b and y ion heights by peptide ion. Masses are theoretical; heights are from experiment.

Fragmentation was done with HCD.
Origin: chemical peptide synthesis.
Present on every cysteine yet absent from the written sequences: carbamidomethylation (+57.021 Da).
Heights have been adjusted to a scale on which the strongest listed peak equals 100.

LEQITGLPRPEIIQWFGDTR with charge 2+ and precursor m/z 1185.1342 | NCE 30
  175.12: 7 = y1
  243.13: 1 = b2
  276.17: 100 = y2
  371.19: 7 = b3
  484.28: 1 = b4
  642.35: 2 = b6
  755.43: 1 = b7
  781.36: 2 = y6
  807.92: 4 = y13^2
  943.50: 2 = y16^2
  1008.58: 2 = b9
  1064.07: 9 = y18^2
  1135.59: 2 = y9
  1234.68: 2 = b11
  1361.68: 5 = y11

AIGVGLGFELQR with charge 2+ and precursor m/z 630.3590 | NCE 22
  175.12: 6 = y1
  185.13: 17 = b2
  242.15: 20 = b3
  303.18: 6 = y2
  341.22: 32 = b4
  398.24: 17 = b5
  416.26: 7 = y3
  431.74: 1 = y7^2
  460.25: 5 = y8^2
  509.79: 12 = y9^2
  511.32: 25 = b6
  538.30: 45 = y10^2
  545.30: 12 = y4
  568.35: 5 = b7
  594.84: 6 = y11^2
  692.37: 18 = y5
  715.41: 5 = b8
  749.39: 76 = y6
  844.46: 4 = b9
  862.48: 18 = y7
  919.50: 100 = y8
  957.54: 2 = b10
  1018.57: 5 = y9
  1075.59: 36 = y10
  1085.60: 2 = b11

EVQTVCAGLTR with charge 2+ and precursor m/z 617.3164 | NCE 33
  175.12: 22 = y1
  229.12: 16 = b2
  357.18: 19 = b3
  389.25: 4 = y3
  446.27: 23 = y4
  458.22: 3 = b4
  517.31: 14 = y5
  677.34: 100 = y6
  776.41: 43 = y7
  877.46: 64 = y8
  1005.51: 27 = y9

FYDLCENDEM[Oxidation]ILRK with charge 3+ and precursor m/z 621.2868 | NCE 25
  147.11: 3 = y1
  303.21: 3 = y2
  311.14: 14 = b2
  403.23: 1 = y6^2
  416.30: 1 = y3
  426.17: 11 = b3
  539.25: 1 = b4
  582.29: 7 = y9^2
  662.31: 23 = y10^2
  718.85: 19 = y11^2
  776.36: 100 = y12^2
  857.89: 25 = y13^2

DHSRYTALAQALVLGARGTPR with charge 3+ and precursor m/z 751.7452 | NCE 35
  175.12: 100 = y1
  253.09: 60 = b2
  272.17: 21 = y2
  329.19: 5 = y6^2
  340.13: 8 = b3
  357.70: 6 = y7^2
  414.25: 10 = y8^2
  416.19: 23 = b7^2
  430.24: 16 = y4
  463.78: 7 = y9^2
  472.73: 30 = b8^2
  496.23: 9 = b4
  508.25: 41 = b9^2
  520.32: 8 = y10^2
  555.84: 4 = y11^2
  572.28: 89 = b10^2
  607.80: 83 = b11^2
  619.87: 12 = y12^2
  655.39: 15 = y13^2
  664.34: 23 = b12^2
  711.93: 7 = y14^2
  714.40: 74 = y7
  747.45: 21 = y15^2
  797.97: 27 = y16^2
  827.48: 12 = y8
  831.37: 16 = b7
  834.45: 18 = b16^2
  879.50: 36 = y17^2
  912.50: 7 = b17^2
  941.01: 6 = b18^2
  944.46: 12 = b8
  991.53: 11 = b19^2
  1015.50: 19 = b9
  1143.55: 6 = b10

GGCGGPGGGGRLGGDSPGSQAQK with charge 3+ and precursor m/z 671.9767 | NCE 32
  115.05: 5 = b2
  147.11: 5 = y1
  275.08: 24 = b3
  275.17: 4 = y2
  332.10: 6 = b4
  346.21: 6 = y3
  358.19: 6 = y7^2
  389.12: 13 = b5
  474.27: 2 = y4
  618.32: 3 = y6
  679.34: 5 = y14^2
  707.86: 9 = y15^2
  715.37: 12 = y7
  736.37: 20 = y16^2
  764.88: 25 = y17^2
  802.41: 12 = y8
  813.40: 100 = y18^2
  841.91: 35 = y19^2
  870.42: 65 = y20^2

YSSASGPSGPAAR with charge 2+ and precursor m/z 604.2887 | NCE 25
  175.12: 4 = y1
  246.16: 4 = y2
  251.10: 30 = b2
  328.18: 8 = y7^2
  338.13: 11 = b3
  356.69: 4 = y8^2
  400.21: 14 = y9^2
  409.17: 14 = b4
  414.25: 10 = y4
  435.73: 3 = y10^2
  471.27: 18 = y5
  479.24: 30 = y11^2
  496.20: 13 = b5
  522.76: 13 = y12^2
  553.23: 13 = b6
  558.30: 5 = y6
  655.35: 84 = y7
  712.37: 100 = y8
  737.31: 3 = b8
  794.33: 3 = b9
  799.41: 100 = y9
  870.44: 28 = y10
  957.47: 47 = y11
  1044.51: 11 = y12

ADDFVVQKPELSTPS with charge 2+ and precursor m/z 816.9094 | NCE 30
  187.07: 2 = b2
  203.10: 100 = y2
  302.10: 19 = b3
  304.15: 8 = y3
  449.17: 13 = b4
  548.24: 18 = b5
  647.30: 7 = b6
  730.36: 13 = y7
  775.36: 5 = b7
  858.46: 8 = y8
  903.46: 2 = b8
  986.52: 4 = y9
  1085.58: 10 = y10
  1129.55: 2 = b10
  1184.65: 3 = y11
  1242.64: 2 = b11
  1329.67: 1 = b12
  1430.72: 5 = b13